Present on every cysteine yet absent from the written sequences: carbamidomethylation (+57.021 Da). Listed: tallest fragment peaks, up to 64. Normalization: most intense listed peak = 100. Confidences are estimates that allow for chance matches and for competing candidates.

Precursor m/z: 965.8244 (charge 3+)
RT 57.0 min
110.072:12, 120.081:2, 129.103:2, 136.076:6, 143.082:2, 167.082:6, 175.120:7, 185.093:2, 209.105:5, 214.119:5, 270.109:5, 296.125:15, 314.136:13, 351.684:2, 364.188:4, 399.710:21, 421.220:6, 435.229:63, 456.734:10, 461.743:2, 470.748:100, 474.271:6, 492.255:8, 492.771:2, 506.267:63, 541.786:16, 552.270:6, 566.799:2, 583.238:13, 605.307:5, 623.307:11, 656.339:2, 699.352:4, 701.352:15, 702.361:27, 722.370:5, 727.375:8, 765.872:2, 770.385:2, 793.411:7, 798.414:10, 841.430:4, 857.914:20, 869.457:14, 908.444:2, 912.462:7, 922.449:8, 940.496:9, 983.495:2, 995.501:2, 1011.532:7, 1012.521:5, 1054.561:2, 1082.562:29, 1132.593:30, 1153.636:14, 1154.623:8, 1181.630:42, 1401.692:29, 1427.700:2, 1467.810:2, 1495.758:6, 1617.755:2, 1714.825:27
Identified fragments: 552.27 [y4], 623.31 [y5], 722.37 [y6], 793.41 [y7], 922.45 [y8], 1132.59 [y10], 566.80 [y10^2], 1401.69 [y13], 701.35 [y13^2], 765.87 [y14^2], 1617.76 [y15], 1714.83 [y16], 857.91 [y16^2], 656.34 [b6], 727.38 [b7], 364.19 [b7^2], 798.41 [b8], 399.71 [b8^2], 869.46 [b9], 435.23 [b9^2], 940.50 [b10], 470.75 [b10^2], 1011.53 [b11], 506.27 [b11^2], 1082.56 [b12], 541.79 [b12^2], 1181.63 [b13], 129.10 [y1-H2O], 461.74 [b10-H2O^2], 1054.56 [a12], 1153.64 [a13], 143.08 [int AA], 167.08 [int PS-H2O], 185.09 [int PS], 214.12 [int AAA], 270.11 [int PGD], 296.13 [int PSE-H2O], 314.14 [int PSE], 583.24 [int PSEPGD], 120.08 [imm(F)]
Sequence: EREAAVAAAAAAVPSEPGDPLEAVAFEEK
Certainty: confident
Modifications: none
Theoretical neutral mass: 2894.4298 Da
Precursor error: +7.5 ppm
Intensity explained: 82%
Backbone bonds with an ion: 17 of 28
Residues the ladder does not order: E1-V6, P17-D19, P20-L21, F26-K29

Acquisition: Material from Homo sapiens was analysed. The sample was digested using trypsin. Acquired with HCD fragmentation.